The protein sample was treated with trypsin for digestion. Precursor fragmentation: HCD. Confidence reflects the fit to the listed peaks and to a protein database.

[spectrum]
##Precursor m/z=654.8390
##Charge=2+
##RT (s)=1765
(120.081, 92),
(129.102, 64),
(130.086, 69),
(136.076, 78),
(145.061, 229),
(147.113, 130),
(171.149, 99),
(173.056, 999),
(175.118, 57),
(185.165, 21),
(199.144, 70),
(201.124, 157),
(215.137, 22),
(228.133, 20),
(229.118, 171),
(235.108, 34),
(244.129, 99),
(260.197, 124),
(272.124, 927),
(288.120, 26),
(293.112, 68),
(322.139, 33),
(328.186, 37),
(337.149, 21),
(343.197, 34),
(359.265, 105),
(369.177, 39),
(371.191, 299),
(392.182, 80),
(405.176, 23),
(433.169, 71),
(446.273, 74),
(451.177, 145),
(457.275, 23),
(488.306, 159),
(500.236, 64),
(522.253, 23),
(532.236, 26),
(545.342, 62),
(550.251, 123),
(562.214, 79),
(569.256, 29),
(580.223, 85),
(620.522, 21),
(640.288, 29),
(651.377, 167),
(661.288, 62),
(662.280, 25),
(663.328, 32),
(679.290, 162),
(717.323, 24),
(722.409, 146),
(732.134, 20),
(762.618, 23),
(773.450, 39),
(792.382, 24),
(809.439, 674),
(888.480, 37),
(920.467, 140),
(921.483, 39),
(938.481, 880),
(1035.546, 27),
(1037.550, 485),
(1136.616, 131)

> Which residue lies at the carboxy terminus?
It is lysine (K).

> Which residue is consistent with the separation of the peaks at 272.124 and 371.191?
The match is valine (V): gap 99.067, residue mass 99.068.

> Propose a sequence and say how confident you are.
(+43.01)-Q(+0.98)VVESAYEVIK
Posterior probability: 99%
Other possibilities: none in contention

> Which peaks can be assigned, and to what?
173.056: b1
272.124: b2
938.481: y8
809.439: y7
1037.550: y9
371.191: b3
145.061: a1
229.118: int. VE
651.377: y5
488.306: y4
201.124: int. VE-CO
722.409: y6
920.467: y8-H2O
1136.616: y10
147.113: y1
260.197: y2
359.265: y3
244.129: a2
171.149: int. VV-CO
392.182: int. YEV
136.076: Y immonium
199.144: int. VV
130.086: y1-NH3
293.112: int. YE
500.236: b4
129.102: y1-H2O
328.186: int. VVE
343.197: a3
235.108: int. AY
322.139: int. SAY
569.256: b5-H2O
640.288: b6-H2O
288.120: int. ESA

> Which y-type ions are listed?
y1, y2, y3, y4, y5, y6, y7, y8, y9 and y10.

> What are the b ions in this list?
b1, b2, b3 and b4.

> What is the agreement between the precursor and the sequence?
The computed m/z is 654.8377; the error is therefore +1.9 ppm.